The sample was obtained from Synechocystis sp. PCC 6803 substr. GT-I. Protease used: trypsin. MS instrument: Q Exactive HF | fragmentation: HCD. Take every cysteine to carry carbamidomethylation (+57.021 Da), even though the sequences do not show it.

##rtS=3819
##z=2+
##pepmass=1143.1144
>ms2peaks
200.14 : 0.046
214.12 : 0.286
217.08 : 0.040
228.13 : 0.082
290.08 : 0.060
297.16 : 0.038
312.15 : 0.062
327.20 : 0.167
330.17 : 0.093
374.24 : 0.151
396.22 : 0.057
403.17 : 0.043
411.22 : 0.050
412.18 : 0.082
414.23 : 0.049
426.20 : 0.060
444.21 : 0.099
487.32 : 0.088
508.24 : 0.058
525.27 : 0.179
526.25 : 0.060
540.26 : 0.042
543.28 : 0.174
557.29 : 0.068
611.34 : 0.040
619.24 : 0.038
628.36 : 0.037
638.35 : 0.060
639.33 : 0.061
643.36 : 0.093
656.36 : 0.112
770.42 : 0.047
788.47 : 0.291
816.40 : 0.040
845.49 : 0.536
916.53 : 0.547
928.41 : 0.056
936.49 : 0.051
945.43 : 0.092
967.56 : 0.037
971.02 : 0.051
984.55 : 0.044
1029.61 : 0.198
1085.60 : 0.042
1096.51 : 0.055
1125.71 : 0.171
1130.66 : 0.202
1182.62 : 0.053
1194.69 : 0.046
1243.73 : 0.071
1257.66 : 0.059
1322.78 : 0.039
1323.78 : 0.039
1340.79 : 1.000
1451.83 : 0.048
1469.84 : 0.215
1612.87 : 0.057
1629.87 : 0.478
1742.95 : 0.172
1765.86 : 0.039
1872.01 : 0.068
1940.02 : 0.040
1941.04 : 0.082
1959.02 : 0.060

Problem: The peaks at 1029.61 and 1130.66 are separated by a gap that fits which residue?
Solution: Taking the difference yields 101.05, in agreement with threonine (T), residue mass 101.05.

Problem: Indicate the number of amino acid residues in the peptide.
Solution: It has 21 residues.

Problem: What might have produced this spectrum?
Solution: VNLSEICEPLTIAGPGFINIK
Confidence: almost certain, 99%

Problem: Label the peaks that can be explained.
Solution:
y(3) 374.24
y(4) 487.32
y(7) 788.47
y(8) 845.49
y(9) 916.53
y(10) 1029.61
y(11) 1130.66
y(13) 1340.79
y(14) 1469.84
y(15) 1629.87
y(16) 1742.95
y(17) 1872.01
y(18) 1959.02
b(2) 214.12
b(3) 327.20
b(4) 414.23
b(5) 543.28
b(6) 656.36
b(7) 816.40
b(8) 945.43
y(13)-H2O 1322.78
y(13)-NH3 1323.78
y(14)-H2O 1451.83
b(4)-H2O 396.22
b(5)-H2O 525.27
b(5)-NH3 526.25
b(6)-H2O 638.35
b(6)-NH3 639.33
b(8)-NH3 928.41
a(6) 628.36
internal-NL-CO 200.14
internal-SE 217.08
internal-NL 228.13
internal-CE 290.08
internal-LSE-H2O 312.15
internal-LSE 330.17
internal-EIC 403.17
internal-NLSE 444.21